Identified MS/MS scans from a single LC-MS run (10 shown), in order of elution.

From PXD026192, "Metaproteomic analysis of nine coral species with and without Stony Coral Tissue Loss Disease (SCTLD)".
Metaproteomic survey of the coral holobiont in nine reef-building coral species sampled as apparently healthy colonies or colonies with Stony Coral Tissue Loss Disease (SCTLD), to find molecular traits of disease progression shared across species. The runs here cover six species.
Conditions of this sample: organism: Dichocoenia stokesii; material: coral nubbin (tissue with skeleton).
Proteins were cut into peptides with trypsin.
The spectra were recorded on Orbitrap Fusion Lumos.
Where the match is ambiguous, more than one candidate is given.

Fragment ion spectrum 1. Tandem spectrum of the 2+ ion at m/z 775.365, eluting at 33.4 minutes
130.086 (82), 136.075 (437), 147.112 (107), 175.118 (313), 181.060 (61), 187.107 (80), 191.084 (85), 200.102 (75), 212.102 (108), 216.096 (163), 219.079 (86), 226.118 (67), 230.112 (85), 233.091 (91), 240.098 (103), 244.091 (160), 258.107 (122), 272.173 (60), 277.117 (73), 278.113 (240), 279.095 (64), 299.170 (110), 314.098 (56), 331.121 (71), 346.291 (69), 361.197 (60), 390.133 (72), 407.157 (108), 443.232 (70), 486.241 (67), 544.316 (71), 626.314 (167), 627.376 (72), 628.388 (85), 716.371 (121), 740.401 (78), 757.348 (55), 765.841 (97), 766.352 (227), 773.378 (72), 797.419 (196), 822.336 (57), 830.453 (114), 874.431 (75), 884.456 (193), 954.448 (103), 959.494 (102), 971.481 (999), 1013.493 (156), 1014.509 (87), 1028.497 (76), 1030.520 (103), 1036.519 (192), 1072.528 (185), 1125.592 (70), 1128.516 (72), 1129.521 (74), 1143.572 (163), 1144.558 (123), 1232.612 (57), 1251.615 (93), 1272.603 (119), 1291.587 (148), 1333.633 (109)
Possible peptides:
1. YNEATPTFHQWR - firm, 99%
Explained intensity: 46%
Residues whose order the peaks leave open: Y1-N2, H9-Q10
Identified fragments:
136.075,immonium Y
175.118,y1
216.096,NE-CO internal
244.091,NE internal
278.113,b2
361.197,y2
390.133,b3-NH3
407.157,b3
486.241,y7 2+
626.314,y4
766.352,prec-H2O 2+
773.378,y5
874.431,y6
954.448,y7-NH3
971.481,y7
1072.528,y8
1143.572,y9
1272.603,y10

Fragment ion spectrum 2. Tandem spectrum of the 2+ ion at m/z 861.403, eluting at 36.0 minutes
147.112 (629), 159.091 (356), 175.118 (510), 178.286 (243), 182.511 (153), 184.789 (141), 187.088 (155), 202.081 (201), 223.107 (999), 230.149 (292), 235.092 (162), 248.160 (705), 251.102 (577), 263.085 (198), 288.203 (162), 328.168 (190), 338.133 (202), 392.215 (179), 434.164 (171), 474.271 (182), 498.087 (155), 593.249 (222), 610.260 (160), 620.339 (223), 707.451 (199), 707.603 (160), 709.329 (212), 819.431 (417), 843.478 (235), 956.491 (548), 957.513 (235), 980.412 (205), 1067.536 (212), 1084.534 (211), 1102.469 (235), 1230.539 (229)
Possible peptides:
1. SYSNWQHAQQMLTK - good, 90%
Explained intensity: 60%
Residues whose order the peaks leave open: S1-Y2, N4-Q6, A8-Q9, M11-L12
Identified fragments:
147.112,y1
159.091,immonium W
202.081,SN internal
223.107,a2
230.149,y2-H2O
248.160,y2
251.102,b2
338.133,b3
434.164,b4-H2O
474.271,y4-H2O
620.339,y5
819.431,y7
956.491,y8
1067.536,y9-NH3
1102.469,b9
1230.539,b10

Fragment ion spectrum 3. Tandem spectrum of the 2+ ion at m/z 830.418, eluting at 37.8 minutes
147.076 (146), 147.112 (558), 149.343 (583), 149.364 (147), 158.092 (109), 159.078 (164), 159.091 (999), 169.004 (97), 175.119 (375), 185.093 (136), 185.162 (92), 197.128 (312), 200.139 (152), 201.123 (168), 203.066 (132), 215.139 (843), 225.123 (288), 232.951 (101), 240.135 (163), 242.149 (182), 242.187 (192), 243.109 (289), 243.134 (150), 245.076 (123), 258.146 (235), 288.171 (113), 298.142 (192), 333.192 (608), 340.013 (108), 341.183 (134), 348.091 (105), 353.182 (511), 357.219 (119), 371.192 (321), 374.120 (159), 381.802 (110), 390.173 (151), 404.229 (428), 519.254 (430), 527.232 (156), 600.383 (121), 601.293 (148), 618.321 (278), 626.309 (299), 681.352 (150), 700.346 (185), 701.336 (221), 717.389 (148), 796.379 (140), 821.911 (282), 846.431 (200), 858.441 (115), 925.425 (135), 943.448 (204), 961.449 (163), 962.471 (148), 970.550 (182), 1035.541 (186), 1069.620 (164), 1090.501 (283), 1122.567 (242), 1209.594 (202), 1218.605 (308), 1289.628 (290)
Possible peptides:
1. EIQAKEDEVVDAWK - firm, 99%
Explained intensity: 60%
Residues whose order the peaks leave open: E1-I2
Identified fragments:
147.112,y1
159.091,immonium W
200.139,AK internal
215.139,a2
225.123,b2-H2O
240.135,KE-H2O internal
242.149,IQ internal
243.134,b2
245.076,ED internal
258.146,KE internal
333.192,y2
353.182,b3-H2O
371.192,b3
374.120,EDE internal
404.229,y3
519.254,y4
601.293,y5-NH3
618.321,y5
681.352,b6-H2O
700.346,y12-H2O 2+
717.389,y6
796.379,b7-H2O
821.911,prec-NH3 2+
846.431,y7
925.425,b8-H2O
943.448,b8
961.449,y8
1090.501,y9
1218.605,y10
1289.628,y11

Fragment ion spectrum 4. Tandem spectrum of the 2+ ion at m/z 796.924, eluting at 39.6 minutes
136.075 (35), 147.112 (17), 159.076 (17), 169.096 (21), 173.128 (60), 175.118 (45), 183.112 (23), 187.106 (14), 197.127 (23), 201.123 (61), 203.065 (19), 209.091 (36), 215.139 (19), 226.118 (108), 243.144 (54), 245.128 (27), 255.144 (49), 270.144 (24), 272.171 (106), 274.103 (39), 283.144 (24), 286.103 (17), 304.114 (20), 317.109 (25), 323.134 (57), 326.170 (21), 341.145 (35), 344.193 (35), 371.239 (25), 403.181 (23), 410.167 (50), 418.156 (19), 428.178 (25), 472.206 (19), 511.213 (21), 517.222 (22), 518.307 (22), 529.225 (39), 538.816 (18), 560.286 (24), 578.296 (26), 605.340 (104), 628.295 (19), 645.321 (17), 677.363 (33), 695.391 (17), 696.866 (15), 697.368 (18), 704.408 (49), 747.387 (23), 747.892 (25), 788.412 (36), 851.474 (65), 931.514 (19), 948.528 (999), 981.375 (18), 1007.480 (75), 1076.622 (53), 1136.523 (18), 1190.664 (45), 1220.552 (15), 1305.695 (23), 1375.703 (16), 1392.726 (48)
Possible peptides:
1. VTSDNKPFVSFVPR - firm, 99%
Explained intensity: 76%
Residues whose order the peaks leave open: none
Identified fragments:
169.096,VS-H2O internal
173.128,a2
175.118,y1
183.112,b2-H2O
187.106,VS internal
197.127,VP internal
201.123,b2
203.065,SD internal
243.144,NK internal
245.128,PF internal
255.144,y2-NH3
270.144,b3-H2O
272.171,y2
286.103,TSD-H2O internal
304.114,TSD internal
317.109,SDN internal
344.193,PFV internal
371.239,y3
403.181,b4
418.156,TSDN internal
517.222,b5
518.307,y4
538.816,y9 2+
578.296,PFVSF internal
605.340,y5
628.295,b6-NH3
645.321,b6
677.363,PFVSFV internal
696.866,y12 2+
697.368,y12 2+ isotope
704.408,y6
747.387,y13 2+
747.892,y13 2+ isotope
788.412,prec-NH3 2+
851.474,y7
948.528,y8
1076.622,y9
1190.664,y10
1305.695,y11
1375.703,y12-NH3
1392.726,y12

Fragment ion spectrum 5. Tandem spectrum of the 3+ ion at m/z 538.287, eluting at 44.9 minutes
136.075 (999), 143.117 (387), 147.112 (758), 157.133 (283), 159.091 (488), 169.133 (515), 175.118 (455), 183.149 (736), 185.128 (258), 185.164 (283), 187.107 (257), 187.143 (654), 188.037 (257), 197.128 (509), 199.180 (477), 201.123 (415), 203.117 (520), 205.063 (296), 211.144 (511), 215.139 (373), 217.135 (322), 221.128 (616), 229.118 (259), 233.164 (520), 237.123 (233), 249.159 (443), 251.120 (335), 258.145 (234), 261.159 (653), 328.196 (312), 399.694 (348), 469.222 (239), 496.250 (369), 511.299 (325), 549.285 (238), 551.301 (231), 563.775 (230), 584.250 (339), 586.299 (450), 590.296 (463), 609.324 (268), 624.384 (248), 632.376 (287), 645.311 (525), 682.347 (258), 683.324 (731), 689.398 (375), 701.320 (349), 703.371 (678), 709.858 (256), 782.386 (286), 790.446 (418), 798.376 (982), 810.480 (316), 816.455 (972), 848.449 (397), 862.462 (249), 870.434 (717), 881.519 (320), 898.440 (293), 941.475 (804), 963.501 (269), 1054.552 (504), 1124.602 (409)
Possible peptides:
1. LPIYTDKVVDMYR - firm, 99%
Explained intensity: 21%
Residues whose order the peaks leave open: L1-P2, T5-D6, M11-Y12
Identified fragments:
136.075,immonium Y
175.118,y1
183.149,a2
211.144,b2
469.222,y3
563.775,y9 2+
584.250,y4
645.311,y10 2+
683.324,y5
703.371,b6
782.386,y6

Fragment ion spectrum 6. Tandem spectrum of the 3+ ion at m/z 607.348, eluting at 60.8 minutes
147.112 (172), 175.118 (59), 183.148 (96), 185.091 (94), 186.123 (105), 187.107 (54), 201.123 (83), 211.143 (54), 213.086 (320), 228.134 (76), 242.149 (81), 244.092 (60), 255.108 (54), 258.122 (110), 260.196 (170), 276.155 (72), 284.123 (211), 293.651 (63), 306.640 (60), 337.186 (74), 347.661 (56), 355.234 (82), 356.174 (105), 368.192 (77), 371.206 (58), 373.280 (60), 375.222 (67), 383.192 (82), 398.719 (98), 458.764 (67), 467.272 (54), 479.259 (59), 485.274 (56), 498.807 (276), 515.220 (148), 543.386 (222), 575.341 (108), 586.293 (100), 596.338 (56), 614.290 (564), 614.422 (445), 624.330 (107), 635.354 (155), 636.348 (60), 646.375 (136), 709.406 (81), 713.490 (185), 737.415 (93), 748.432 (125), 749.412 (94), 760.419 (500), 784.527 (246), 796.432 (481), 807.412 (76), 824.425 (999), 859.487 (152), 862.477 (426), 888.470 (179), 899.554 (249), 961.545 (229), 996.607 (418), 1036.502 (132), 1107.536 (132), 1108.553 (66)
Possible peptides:
1. LDIHGVLNVVNASLVEK - firm, 99%
Explained intensity: 22%
Residues whose order the peaks leave open: L1-H4, G5-V6, S13-L14
Identified fragments:
147.112,y1
201.123,a2
276.155,y2
375.222,y3
479.259,b4
575.341,y5
635.354,b6
646.375,y6
748.432,b7
760.419,y7
859.487,y8
862.477,b8
961.545,b9

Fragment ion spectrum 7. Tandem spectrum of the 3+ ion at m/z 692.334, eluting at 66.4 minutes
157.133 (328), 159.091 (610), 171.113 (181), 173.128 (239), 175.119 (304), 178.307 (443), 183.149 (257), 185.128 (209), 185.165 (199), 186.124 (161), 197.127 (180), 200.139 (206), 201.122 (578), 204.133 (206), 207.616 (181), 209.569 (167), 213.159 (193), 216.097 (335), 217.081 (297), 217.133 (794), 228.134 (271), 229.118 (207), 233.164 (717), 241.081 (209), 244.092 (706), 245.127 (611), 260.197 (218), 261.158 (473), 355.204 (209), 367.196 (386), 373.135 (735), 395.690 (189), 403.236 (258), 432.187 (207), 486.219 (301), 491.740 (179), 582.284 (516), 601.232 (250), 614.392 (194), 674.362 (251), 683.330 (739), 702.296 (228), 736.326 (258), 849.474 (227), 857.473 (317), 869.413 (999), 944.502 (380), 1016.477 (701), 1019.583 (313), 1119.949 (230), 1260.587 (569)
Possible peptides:
1. NEEIDTIPFFWTSQYGK - firm, 99%
Explained intensity: 40%
Residues whose order the peaks leave open: N1-E2, D5-T6, P8-F9, S13-Q14, G16-K17
Identified fragments:
159.091,immonium W
186.124,y2-H2O
204.133,y2
216.097,a2
244.092,b2
367.196,y3
373.135,b3
486.219,b4
582.284,y5
683.330,y6
702.296,b6
869.413,y7
1016.477,y8
1260.587,y10

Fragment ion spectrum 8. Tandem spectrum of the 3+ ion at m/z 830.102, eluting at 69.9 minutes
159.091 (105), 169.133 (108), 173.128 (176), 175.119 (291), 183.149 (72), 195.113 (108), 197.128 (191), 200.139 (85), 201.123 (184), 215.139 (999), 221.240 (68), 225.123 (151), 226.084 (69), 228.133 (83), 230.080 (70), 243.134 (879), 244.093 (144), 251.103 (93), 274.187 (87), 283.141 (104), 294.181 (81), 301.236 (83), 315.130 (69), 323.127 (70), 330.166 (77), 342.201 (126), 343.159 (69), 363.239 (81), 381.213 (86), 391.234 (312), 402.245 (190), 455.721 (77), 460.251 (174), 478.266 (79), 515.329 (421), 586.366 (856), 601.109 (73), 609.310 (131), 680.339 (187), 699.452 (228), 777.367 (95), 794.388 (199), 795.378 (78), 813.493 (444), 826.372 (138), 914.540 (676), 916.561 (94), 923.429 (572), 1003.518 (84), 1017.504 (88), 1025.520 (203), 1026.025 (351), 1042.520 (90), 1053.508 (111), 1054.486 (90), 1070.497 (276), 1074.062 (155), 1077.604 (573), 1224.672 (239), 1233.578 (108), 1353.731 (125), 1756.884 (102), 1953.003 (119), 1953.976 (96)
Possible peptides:
1. ELVPPPVSMSNEFFTNIALQVR - firm, 99%
Explained intensity: 59%
Residues whose order the peaks leave open: E1-L2, P6-F14
Identified fragments:
169.133,VP-CO internal
175.119,y1
195.113,PP internal
197.128,VP internal
200.139,NI-CO internal
215.139,a2
225.123,b2-H2O
226.084,NE-H2O internal
228.133,NI internal
243.134,b2
244.093,NE internal
274.187,y2
294.181,VPP internal
342.201,b3
381.213,PPVS internal
391.234,VPPP internal
402.245,y3
478.266,PPPVS internal
515.329,y4
586.366,y5
609.310,PPPVSM internal
699.452,y6
813.493,y7
914.540,y8
1025.520,y18 2+
1026.025,y18 2+ isotope
1953.003,y17

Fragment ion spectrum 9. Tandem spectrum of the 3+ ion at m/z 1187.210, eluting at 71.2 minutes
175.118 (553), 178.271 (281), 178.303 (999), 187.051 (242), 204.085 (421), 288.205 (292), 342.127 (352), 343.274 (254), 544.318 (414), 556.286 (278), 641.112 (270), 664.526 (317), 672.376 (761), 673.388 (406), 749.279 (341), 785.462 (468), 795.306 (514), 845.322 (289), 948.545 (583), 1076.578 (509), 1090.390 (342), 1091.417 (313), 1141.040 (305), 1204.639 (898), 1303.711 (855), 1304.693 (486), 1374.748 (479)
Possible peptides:
1. AADMYGWPDEPFEEMDSTLAVQQYIQQQIR - good, 90%
Explained intensity: 53%
Residues whose order the peaks leave open: A1-W7, P8-L19, Q23-Y24
Identified fragments:
175.118,y1
288.205,y2
342.127,PDE internal
544.318,y4
672.376,y5
749.279,PFEEMD internal
785.462,y6
795.306,b7
1076.578,y8
1204.639,y9
1303.711,y10
1374.748,y11

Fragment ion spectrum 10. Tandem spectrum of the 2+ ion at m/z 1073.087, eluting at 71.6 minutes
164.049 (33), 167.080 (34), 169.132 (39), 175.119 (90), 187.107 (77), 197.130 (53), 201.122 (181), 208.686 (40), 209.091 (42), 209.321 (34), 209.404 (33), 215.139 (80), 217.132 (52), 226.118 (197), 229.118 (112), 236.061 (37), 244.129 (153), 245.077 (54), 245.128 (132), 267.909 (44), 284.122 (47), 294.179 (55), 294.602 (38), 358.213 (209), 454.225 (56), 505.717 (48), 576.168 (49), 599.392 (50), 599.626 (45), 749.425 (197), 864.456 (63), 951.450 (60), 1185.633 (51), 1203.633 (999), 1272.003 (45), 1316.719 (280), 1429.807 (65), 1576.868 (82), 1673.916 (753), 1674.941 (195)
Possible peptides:
1. DLDKPFLLPIEDVFSIAGR - firm, 99%
Explained intensity: 72%
Residues whose order the peaks leave open: D1-L2, D3-K4, P9-E11, V13-G18
Identified fragments:
175.119,y1
201.122,a2
217.132,PF-CO internal
229.118,b2
244.129,DK internal
245.077,ED internal
245.128,PF internal
358.213,PFL internal
454.225,b4-H2O
749.425,y7
864.456,y8
1185.633,y11-H2O
1203.633,y11
1316.719,y12
1429.807,y13
1576.868,y14
1673.916,y15